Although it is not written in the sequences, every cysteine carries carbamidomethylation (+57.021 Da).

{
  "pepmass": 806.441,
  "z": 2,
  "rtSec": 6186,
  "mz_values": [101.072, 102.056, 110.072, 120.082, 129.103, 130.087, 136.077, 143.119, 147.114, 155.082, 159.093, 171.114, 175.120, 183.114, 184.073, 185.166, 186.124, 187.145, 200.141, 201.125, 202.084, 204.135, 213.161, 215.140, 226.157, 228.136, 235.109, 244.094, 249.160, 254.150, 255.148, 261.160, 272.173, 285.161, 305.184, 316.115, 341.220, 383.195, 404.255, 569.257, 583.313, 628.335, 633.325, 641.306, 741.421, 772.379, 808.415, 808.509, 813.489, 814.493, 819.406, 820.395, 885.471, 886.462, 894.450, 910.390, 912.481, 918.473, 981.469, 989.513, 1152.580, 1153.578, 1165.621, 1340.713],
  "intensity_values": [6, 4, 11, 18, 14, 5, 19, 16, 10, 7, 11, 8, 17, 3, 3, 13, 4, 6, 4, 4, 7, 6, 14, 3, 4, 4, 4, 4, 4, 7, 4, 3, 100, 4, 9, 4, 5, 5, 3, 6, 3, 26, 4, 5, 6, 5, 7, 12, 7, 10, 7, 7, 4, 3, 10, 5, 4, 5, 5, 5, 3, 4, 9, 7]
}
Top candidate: VLFSPGVHFLQDPR - good
Modifications: none | Share of listed intensity explained: 42% | Bond coverage: 5 of 13 | Protein: Pet127p (PET127, A0A1D8PF16) | Position in protein: 184-197 | Species: Candida albicans | Neutral mass: 1610.867 Da
Identified fragments:
m/z 272.173: y2
m/z 120.082: imm(F)
m/z 175.120: y1
m/z 213.161: b2
m/z 185.166: a2
m/z 110.072: imm(H)
m/z 1165.621: y10
m/z 254.150: int(PGV)
m/z 155.082: int(PG)
m/z 1340.713: b12
m/z 101.072: imm(Q)
m/z 255.148: y2-NH3
m/z 912.481: y7
m/z 235.109: int(FS)
m/z 244.094: int(QD)
m/z 583.313: y10^2
m/z 261.160: int(LF)
Probably co-isolated: ALTHWYIETNENSILPPSEAK, charge 3, m/z 805.08; its peaks: y1 147.114, y6 628.335, y7 741.421, b6 772.379, b7 885.471

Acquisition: The sample derives from Candida albicans. Sample details: material: isolated mitochondria; extract: FASP trypsin digest. Protease: trypsin. Instrument: LTQ Orbitrap Elite (fragmentation by HCD).